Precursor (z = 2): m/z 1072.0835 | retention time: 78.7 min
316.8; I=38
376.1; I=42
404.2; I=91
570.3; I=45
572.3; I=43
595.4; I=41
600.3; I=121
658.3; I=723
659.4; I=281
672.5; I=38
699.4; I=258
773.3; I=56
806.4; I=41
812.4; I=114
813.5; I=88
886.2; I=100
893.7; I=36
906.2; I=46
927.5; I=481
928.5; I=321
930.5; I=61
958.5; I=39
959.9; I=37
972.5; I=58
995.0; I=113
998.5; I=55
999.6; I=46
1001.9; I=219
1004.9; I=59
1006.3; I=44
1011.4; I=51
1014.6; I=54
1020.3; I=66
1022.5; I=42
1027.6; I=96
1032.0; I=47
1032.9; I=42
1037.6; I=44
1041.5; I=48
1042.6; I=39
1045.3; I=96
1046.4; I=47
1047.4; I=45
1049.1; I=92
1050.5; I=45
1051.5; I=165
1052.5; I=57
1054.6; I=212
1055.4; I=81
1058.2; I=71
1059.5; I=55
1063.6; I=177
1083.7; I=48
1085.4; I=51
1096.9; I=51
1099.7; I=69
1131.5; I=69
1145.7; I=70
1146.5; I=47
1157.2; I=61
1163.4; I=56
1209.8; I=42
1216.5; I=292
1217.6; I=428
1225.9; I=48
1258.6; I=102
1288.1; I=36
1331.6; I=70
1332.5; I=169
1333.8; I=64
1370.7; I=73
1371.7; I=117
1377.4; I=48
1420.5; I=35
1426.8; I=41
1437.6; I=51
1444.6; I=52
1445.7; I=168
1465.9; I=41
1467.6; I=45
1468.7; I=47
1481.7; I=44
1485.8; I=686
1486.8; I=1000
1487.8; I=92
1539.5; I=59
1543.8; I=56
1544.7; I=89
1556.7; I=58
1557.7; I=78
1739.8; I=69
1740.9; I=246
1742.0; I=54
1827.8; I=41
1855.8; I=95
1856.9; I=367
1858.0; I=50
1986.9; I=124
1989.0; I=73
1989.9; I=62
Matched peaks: y6 at 658.3; y7 +D at 773.3; y8 +I at 886.2; y12 at 1216.5; y13 +D at 1331.6; y14 +I at 1444.6; y15 +V at 1543.8; y17 +PV at 1739.8; b2 +[+229.1629]-SS at 404.2; b4 +PV at 600.3; b5 +V at 699.4; b6 +I at 812.4; b7 +D at 927.5; b8 +A at 998.5; b9 +S at 1085.4; b12 +TAI at 1370.7; b13 +D at 1485.8; b14 +A at 1556.7; b16 +PS at 1740.9; b17 +N[+0.9840] at 1855.8; y5-NH3 at 570.3; y10-NH3 at 1041.5; a2 at 376.1; a4 at 572.3; y6 isotope at 659.4; b7 isotope at 928.5; y10-NH3 isotope at 1042.6; b16 isotope at 1742.0
Best candidate: [+229.1629]-SSPVVIDASTAIDAPSN[+0.9840]LR - 90%
Calculated monoisotopic mass: 2142.1371 Da
Share of listed intensity explained: 41%
Bonds covered: 13 of 18
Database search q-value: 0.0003
Taxon: Homo sapiens
Measured neutral mass: 2142.152 Da

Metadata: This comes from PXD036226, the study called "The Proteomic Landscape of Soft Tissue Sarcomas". The sample was prepared from Homo sapiens. Conditions of this sample: material: formalin-fixed paraffin-embedded tumour tissue; clinical group: soft tissue sarcoma; mixed: 10 sarcoma patient samples plus pooled reference; fraction: high-pH fraction 05. Proteins were proteolysed with trypsin. The spectra come from Orbitrap Fusion Lumos, and fragmentation was by CID. Fragment m/z values are accurate only to about 0.5.